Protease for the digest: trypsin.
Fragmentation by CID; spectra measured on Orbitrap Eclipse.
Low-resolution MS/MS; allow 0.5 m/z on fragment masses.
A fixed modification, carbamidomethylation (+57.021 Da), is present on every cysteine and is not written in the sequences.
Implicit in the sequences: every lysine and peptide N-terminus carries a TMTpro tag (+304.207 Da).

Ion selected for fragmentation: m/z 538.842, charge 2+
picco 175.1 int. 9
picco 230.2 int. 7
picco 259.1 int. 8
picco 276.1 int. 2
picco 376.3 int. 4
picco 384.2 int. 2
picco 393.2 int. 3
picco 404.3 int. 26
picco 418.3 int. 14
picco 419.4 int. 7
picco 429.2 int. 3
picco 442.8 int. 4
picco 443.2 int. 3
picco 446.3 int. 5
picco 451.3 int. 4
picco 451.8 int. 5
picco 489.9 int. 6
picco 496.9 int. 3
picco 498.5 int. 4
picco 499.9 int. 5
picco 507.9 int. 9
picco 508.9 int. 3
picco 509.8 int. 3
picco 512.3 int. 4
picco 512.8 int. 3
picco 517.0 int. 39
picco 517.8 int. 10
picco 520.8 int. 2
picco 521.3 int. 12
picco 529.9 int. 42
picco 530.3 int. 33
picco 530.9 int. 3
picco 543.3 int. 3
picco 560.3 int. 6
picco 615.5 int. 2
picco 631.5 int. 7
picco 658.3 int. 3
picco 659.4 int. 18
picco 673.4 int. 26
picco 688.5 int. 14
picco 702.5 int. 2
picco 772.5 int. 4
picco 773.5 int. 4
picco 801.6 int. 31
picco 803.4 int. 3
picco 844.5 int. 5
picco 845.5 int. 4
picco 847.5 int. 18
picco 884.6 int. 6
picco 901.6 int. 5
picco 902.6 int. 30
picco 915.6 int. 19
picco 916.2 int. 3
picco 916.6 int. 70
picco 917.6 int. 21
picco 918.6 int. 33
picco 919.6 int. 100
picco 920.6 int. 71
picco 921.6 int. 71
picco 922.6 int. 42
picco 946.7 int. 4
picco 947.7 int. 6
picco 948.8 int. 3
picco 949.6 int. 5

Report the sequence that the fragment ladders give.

A precursor at m/z 538.842 with charge 2+ means a neutral mass of 1075.669 Da.

y ladder, read from the C-terminal end, beginning with water plus a proton (19.018):
y1 175.1: +156.1 = R
y2 276.1: +101.0 = T
y4 446.3: +170.2 = perhaps A + V, or G + L/I (order unknown)
y5 560.3: +114.0 = N
y6 673.4: +113.1 = L/I
The last y ion falls 403.3 short of MH+, which corresponds to V with the terminal +304.21

The b series goes from the N-terminus, and its starting value is a proton (1.007):
b1 404.3: +403.3 = V with the terminal +304.21
b3 631.5: +227.2 = perhaps A + R, or L/I + N, or Q + V (order unknown)
b4 688.5: +57.0 = G
b5 801.6: +113.1 = L/I
b6 902.6: +101.0 = T
Difference between MH+ less water and the last b ion: 156.1 = R

Match = VINGLTR, mass (calc.) = 1075.667 Da. The ladders do not distinguish L from I.

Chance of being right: 98%
Fragment assignments:
  175.1 y1
  259.1 y2-NH3
  276.1 y2
  376.3 a1
  404.3 b1
  446.3 y4
  529.9 precursor-H2O++
  543.3 y5-NH3
  560.3 y5
  631.5 b3
  673.4 y6
  688.5 b4
  773.5 a5
  801.6 b5
  884.6 b6-H2O
  902.6 b6